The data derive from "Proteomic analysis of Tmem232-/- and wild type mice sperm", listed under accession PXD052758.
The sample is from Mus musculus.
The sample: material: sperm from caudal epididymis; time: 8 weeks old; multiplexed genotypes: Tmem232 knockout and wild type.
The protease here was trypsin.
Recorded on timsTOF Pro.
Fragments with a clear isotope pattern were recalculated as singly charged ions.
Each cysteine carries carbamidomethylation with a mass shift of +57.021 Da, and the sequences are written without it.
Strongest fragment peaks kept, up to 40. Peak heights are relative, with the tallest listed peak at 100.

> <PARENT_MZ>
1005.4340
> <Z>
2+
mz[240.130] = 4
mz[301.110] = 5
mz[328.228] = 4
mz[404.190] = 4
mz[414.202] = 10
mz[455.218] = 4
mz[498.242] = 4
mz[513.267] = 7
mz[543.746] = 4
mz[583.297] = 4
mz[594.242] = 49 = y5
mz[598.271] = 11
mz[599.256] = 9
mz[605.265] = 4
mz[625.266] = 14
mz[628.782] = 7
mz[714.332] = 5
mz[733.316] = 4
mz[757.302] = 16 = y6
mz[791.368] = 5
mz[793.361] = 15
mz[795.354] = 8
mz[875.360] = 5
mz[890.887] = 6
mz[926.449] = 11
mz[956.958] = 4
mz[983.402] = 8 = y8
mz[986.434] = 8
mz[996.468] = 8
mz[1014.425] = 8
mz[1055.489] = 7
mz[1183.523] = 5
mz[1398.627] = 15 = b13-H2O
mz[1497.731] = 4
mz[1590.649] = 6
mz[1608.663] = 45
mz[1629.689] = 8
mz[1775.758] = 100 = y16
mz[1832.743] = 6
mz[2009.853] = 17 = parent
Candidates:
#1 YAPAPFGEGHPEYPFSDE (0.60)
Precursor neutral mass: 2008.853 Da